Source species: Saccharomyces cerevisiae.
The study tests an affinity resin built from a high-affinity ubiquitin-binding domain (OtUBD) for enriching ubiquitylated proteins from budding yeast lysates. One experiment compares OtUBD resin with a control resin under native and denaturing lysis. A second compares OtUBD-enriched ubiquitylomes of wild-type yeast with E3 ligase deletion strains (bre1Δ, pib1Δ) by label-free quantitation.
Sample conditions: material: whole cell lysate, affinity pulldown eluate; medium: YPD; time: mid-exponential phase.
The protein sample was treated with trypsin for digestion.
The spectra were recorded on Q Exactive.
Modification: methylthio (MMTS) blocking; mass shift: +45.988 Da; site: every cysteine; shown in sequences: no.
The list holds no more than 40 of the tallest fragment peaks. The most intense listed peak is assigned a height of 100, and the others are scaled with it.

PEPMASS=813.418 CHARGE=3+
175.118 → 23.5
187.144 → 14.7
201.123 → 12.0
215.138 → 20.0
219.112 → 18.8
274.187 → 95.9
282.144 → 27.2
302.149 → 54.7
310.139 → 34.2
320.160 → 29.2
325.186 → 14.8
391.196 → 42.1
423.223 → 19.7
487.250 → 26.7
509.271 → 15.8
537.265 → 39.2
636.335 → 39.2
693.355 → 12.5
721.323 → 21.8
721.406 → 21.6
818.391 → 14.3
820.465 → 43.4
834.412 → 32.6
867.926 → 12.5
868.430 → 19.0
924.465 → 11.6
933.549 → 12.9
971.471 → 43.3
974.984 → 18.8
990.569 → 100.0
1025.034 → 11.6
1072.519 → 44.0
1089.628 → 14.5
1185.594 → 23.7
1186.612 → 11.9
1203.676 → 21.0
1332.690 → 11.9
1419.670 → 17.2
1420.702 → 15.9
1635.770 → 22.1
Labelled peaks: y1 = 175.118, TL-CO internal = 187.144, VT internal = 201.123, TL internal = 215.138, FA internal = 219.112, y2 = 274.187, b3-H2O = 302.149, b3 = 320.160, b4 = 391.196, y6 = 721.323, y14++ = 818.391, y7 = 834.412, y15++ = 867.926, y15++ M+1 = 868.430, y16++ = 924.465, y8 = 971.471, y17++ = 974.984, y9 = 1072.519, y10 = 1185.594, y14 = 1635.770
Candidate sequences:
* ATFAVTLVSESFLTHLSNMDVR [99%]
PTMs: none | Calculated monoisotopic mass: 2437.2311 Da | Cleavages seen: 13 of 21 | Residues the ladder does not order: A1-F3, S9-F12, S17-D20